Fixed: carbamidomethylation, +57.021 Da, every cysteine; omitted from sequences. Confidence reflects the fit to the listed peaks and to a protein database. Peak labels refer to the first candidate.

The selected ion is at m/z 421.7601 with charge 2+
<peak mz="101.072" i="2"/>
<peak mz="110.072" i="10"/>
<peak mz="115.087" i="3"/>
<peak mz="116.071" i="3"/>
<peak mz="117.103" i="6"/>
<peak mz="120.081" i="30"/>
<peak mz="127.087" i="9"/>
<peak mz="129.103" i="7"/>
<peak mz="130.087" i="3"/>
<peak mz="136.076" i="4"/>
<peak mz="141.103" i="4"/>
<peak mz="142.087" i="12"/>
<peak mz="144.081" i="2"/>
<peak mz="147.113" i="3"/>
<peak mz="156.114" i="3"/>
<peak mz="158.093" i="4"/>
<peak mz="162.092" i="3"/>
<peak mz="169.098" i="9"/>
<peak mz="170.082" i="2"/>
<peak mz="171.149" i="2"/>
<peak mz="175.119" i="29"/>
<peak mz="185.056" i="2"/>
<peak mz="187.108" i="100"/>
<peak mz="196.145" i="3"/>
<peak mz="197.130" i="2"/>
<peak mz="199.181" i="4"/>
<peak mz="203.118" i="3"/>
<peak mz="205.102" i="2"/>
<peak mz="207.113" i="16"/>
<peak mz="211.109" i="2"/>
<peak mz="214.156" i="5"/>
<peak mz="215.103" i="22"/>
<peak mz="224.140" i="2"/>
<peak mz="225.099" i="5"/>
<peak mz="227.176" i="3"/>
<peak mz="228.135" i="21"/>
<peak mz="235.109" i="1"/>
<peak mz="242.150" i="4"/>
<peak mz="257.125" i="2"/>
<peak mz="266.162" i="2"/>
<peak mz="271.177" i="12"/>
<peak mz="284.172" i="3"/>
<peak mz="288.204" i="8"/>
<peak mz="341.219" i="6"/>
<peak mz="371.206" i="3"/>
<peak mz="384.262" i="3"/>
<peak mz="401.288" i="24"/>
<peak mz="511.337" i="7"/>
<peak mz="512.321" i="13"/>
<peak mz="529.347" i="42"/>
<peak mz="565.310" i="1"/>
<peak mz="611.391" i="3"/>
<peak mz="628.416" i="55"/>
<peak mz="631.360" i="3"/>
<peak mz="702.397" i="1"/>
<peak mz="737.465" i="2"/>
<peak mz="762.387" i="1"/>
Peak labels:
m/z 175.12: y1 +R
m/z 288.20: y2 +I
m/z 401.29: y3 +I
m/z 529.35: y4 +Q
m/z 628.42: y5 +V
m/z 215.10: b2 +DV
m/z 158.09: y1-NH3
m/z 271.18: y2-NH3
m/z 384.26: y3-NH3
m/z 511.34: y4-H2O
m/z 512.32: y4-NH3
m/z 611.39: y5-NH3
m/z 187.11: a2
m/z 199.18: internal-II-CO
m/z 214.16: internal-QI-CO
m/z 227.18: internal-II
m/z 228.14: internal-VQ
m/z 242.15: internal-QI
m/z 341.22: internal-VQI
m/z 101.07: imm. Q
Peptide: DVVQIIR
How sure: confident, 99%
PTMs: none; Monoisotopic mass: 841.5022 Da; Mass error: +4.1 ppm; Backbone bonds with an ion: 5 of 6; Precursor neutral mass: 841.506 Da; Order not fixed by the main ion series: D1-V2

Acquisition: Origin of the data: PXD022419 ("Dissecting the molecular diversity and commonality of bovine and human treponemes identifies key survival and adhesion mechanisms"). The sample: material: cell pellet. Proteolysis was carried out with trypsin. Spectra from Q Exactive.